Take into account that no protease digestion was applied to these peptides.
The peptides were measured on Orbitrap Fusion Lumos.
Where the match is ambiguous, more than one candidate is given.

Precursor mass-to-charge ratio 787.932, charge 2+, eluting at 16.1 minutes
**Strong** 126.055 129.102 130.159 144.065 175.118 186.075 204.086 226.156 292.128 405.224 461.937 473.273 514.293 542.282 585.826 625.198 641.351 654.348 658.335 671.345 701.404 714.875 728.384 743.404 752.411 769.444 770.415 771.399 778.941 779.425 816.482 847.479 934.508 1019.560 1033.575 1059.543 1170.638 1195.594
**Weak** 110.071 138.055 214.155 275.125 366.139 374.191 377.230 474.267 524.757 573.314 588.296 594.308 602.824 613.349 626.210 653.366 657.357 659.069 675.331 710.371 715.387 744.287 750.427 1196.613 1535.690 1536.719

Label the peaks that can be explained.
mz,ion
110.07,imm(H)
129.10,y(1)-H2O
275.13,HH internal
374.19,VHH internal
377.23,a(4)
405.22,b(4)
542.28,b(5)
585.83,y(10)^2
594.31,b(11)^2
641.35,b(6)
653.37,y(5)
654.35,y(11)^2
658.34,b(12)^2
710.37,b(7)-H2O
714.88,b(13)^2
728.38,b(7)
743.40,y(13)-H2O^2
750.43,y(6)
752.41,y(13)^2
779.43,parent-NH3^2
847.48,y(7)
934.51,y(8)
1033.58,y(9)
1059.54,b(10)
1170.64,y(10)

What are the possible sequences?
APVHHVSPPHQQLK
Chance of being right: 99%

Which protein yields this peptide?
Adhesive plaque matrix protein-like (LOC113472239, A0A3Q0JGZ0), residues 553 to 566; number of other genes with the same peptide: 1.

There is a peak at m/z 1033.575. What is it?
m/z 1033.575 is identified as y(9), representing the last 9 residues (VSPPHQQLK), charge 1+.

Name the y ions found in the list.
y5, y6, y7, y8, y9, y10, y11 and y13.

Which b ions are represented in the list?
b4, b5, b6, b7, b10, b11, b12 and b13.